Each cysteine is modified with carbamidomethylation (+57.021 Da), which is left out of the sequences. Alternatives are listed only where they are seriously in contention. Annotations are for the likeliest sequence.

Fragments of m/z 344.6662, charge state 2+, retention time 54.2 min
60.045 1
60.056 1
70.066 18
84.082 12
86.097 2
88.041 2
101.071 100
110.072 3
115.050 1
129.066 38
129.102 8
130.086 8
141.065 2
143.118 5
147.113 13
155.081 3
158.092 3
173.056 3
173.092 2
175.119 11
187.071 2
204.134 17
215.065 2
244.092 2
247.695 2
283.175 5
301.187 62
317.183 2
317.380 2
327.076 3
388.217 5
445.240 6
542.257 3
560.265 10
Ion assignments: y1 +K = 147.113; y2 +G = 204.134; y3 +P = 301.187; y4 +S = 388.217; y5 +G = 445.240; y6 +D = 560.265; b2 +GA = 129.066; b3 +D = 244.092; y1-H2O = 129.102; y1-NH3 = 130.086; y3-H2O = 283.175; y6-H2O = 542.257; a2 = 101.071; int(PG) = 155.081; int(DG) = 173.056; int(AD) = 187.071; imm S = 60.045; imm P = 70.066; imm K-NH3 = 84.082; imm D = 88.041
Peptide matches:
1. GADGSPGK (99%)
Chemical formula: C27H45N9O12
Theoretical neutral mass: 687.3188 Da
Intensity explained: 89%
Source protein: Collagen alpha-1(I) chain (COL1A1, P02452)
Precursor neutral mass: 687.318 Da
Order not fixed by the main ion series: G1-A2

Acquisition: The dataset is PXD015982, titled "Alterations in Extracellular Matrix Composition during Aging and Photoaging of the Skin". The biological material was derived from Homo sapiens. Sample details: material: skin, hip. Proteins were digested with trypsin. Measured on LTQ Orbitrap Velos.